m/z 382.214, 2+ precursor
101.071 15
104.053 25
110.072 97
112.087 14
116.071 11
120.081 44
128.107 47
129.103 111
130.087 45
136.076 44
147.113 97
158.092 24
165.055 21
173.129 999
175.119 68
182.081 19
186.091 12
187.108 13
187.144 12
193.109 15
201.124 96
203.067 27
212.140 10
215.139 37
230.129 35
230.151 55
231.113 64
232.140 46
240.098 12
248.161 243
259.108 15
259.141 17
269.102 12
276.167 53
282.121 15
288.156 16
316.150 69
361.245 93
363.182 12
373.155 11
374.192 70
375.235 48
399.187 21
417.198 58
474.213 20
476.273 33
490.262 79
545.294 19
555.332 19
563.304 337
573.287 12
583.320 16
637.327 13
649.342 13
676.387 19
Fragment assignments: y1-H2O (129.103), y1-NH3 (130.087), y1 (147.113), a2 (173.129), internal-IT-CO (187.144), b2 (201.124), internal-SD (203.067), internal-IT (215.139), y4-NH3++ (230.129), y2-H2O (230.151), y2 (248.161), b3 (288.156), internal-LSD (316.150), y3 (361.245), internal-SDIT (417.198), y4 (476.273), y5-H2O (545.294), y5 (563.304), y6 (676.387)
Possible sequences:
1) SLSDITK | 99%
Elemental formula: C32H58N8O13
Share of listed intensity explained: 70%
Backbone bonds with an ion: 6 of 6
Order not shown by the fragments: none

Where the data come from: Digestion protease: trypsin. These are HCD spectra acquired on Q Exactive HF.